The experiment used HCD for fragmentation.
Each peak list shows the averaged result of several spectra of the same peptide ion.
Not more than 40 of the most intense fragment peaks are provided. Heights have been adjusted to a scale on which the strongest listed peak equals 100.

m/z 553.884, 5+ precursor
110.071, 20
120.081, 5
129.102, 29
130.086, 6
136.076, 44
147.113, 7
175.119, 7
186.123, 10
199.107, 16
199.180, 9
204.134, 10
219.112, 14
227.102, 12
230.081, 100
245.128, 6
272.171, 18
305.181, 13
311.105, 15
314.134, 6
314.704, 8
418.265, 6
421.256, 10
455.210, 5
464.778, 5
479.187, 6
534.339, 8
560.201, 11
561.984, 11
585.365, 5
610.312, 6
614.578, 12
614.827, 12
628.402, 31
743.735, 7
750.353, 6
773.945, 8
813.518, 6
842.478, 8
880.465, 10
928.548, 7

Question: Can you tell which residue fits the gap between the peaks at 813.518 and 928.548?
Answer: Peak-to-peak difference 115.030; matches aspartate (D), residue mass 115.027.

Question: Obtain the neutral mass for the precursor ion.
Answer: 2764.384 Da, obtained as 5 × (m/z − 1.00728).

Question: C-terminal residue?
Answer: Lysine, K.

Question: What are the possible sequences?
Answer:
1) YM[Oxidation]PESMDIVHYVDKLDGKPLLTGK (good)

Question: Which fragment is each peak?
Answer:
147.113 → y1
204.134 → y2
305.181 → y3
418.265 → y4
628.402 → y6
314.704 → y6++
813.518 → y8
928.548 → y9
464.778 → y9++
585.365 → y11++
773.945 → y14++
842.478 → y15++
561.984 → y15+++
743.735 → y20+++
311.105 → b2
129.102 → y1-H2O
130.086 → y1-NH3
186.123 → y2-H2O
199.107 → int PE-CO
227.102 → int PE
314.134 → int PES
560.201 → int PESMD
110.071 → Imm-H
136.076 → Imm-Y

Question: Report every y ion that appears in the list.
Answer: y1, y2, y3, y4, y6, y8, y9, y11, y14, y15 and y20.

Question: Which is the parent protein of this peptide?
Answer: Glutaredoxin 2 (grxB, P0AC59), residues 58 to 81.

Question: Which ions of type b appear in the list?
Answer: b2.

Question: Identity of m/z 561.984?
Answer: m/z 561.984: y15+++, the last 15 residues (HYVDKLDGKPLLTGK), charge 3+.